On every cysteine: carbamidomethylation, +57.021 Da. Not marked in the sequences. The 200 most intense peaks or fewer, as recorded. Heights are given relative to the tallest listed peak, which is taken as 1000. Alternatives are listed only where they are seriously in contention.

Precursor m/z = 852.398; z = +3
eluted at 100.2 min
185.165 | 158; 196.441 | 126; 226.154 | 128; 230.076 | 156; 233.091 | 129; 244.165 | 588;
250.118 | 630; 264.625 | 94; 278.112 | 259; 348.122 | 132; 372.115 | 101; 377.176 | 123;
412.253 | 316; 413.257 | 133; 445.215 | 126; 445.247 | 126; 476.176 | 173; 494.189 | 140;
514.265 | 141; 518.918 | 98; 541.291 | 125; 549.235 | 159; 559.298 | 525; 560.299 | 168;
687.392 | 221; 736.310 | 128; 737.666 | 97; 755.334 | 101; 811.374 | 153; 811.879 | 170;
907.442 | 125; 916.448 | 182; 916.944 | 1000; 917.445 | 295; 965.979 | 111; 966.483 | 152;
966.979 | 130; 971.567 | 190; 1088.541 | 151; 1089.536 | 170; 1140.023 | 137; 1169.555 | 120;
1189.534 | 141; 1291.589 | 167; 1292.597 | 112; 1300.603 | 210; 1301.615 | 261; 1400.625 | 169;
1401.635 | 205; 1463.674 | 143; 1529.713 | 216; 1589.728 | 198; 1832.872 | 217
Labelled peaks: 244.165 (y2 +PK); 412.253 (y4 +PA); 541.291 (y5 +E); 1088.541 (y9); 1300.603 (y11 +PD); 1463.674 (y12 +Y); 811.374 (y14^2+ +GT); 916.448 (y16^2+ +PL); 965.979 (y17^2+ +V); 278.112 (b2 +NY); 494.189 (b4 +TD); 226.154 (y2-H2O); 907.442 (y16-H2O^2+); 476.176 (b4-H2O); 250.118 (a2); 348.122 (TDM internal); 413.257 (y4 M+1); 811.879 (y14^2+ M+1); 966.483 (y17^2+ M+1); 966.979 (y17^2+ M+2); 1089.536 (y9 M+1); 1301.615 (y11 M+1)
Peptide: NYTDMVPLGTYPDERFDEPAPK (confident, 99%)
Formula: C114H167N27O38S
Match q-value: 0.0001
Source protein: Uncharacterized protein (LOC115573999, A0A671WVG5)
Protein positions: 632-653
Organism: Sparus aurata
Precursor neutral mass: 2554.172 Da
Residues whose order the peaks leave open: N1-Y2, T3-D4, P7-L8, G9-T10, P12-D13, E14-D17, P19-A20, P21-K22

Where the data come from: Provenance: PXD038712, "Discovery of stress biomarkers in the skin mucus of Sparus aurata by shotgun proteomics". Organism: Sparus aurata. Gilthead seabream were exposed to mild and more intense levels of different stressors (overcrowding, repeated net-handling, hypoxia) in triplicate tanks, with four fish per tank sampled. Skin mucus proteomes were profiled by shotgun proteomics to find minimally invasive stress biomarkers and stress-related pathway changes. Skin mucus diluted, solubilised with DTT/EDTA buffer, cleaned up with a 2D clean-up kit, SP3 preparation, trypsin/LysC digestion; nanoLC C18 (50 cm) on Q Exactive, positive DDA top-10 HCD. Sample details: material: skin mucus; treatment: hypoxia. Digested with trypsin. The mass spectrometer used for acquisition was Q Exactive.